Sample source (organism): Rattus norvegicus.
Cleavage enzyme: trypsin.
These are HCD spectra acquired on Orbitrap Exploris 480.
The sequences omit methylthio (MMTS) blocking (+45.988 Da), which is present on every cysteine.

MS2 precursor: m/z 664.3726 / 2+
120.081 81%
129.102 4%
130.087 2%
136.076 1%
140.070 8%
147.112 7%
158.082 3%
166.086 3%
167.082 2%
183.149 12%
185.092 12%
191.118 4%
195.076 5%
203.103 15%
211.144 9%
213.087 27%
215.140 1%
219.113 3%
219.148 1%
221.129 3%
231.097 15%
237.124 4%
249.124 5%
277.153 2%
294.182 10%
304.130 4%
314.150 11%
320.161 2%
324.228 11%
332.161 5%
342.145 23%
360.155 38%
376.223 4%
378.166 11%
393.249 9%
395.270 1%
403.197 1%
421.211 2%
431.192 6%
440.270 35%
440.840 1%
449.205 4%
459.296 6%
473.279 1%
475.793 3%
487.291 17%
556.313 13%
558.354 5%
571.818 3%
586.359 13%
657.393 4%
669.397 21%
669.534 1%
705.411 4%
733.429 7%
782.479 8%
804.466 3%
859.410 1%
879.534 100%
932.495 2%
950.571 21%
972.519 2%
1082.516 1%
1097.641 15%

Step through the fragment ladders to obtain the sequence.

The neutral mass is 1326.731 Da for the 2+ precursor at m/z 664.3726.

y-ion ladder, read starting at the C-terminus, from H2O plus a proton (19.018):
y1 147.112: +128.094 = K
y2 294.182: +147.070 = F
y3 393.249: +99.067 = V
y4 556.313: +163.064 = Y
y5 669.397: +113.084 = L/I
y6 782.479: +113.082 = L/I
y7 879.534: +97.055 = P
y8 950.571: +71.037 = A
y9 1097.641: +147.070 = F
From the final y ion to the whole peptide (MH+): 230.10 = maybe E + T, or M + V; order not shown

From the N-terminus, the b series, with one proton (1.007) as its origin:
b2 231.097: +230.090 = maybe E + T, or M + V; order not shown
b3 378.166: +147.069 = F
b4 449.205: +71.039 = A

Sequence with mass gaps: [gap 230.090]FAPLLYVFK. Mass does not tell L from I, so L stands for either.

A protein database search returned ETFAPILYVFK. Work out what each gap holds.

ET weighs 230.090, for the gap of 230.090.
Its calculated mass is 1326.722 Da, and the precursor gives 1326.731.

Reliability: 99%
Peak assignments: 147.112 -> y1, 294.182 -> y2, 393.249 -> y3, 556.313 -> y4, 669.397 -> y5, 782.479 -> y6, 879.534 -> y7, 440.270 -> y7++, 950.571 -> y8, 475.793 -> y8++, 1097.641 -> y9, 231.097 -> b2, 378.166 -> b3, 449.205 -> b4, 129.102 -> y1-H2O, 130.087 -> y1-NH3, 277.153 -> y2-NH3, 376.223 -> y3-NH3, 213.087 -> b2-H2O, 360.155 -> b3-H2O, 431.192 -> b4-H2O, 203.103 -> a2, 421.211 -> a4, 183.149 -> PI-CO internal, 191.118 -> FA-CO internal, 211.144 -> PI internal, 219.113 -> FA internal, 221.129 -> TF-CO internal, 249.124 -> TF internal, 320.161 -> TFA internal, 324.228 -> PIL internal, 487.291 -> PILY internal, 586.359 -> PILYV internal, 733.429 -> PILYVF internal, 120.081 -> F immonium, 136.076 -> Y immonium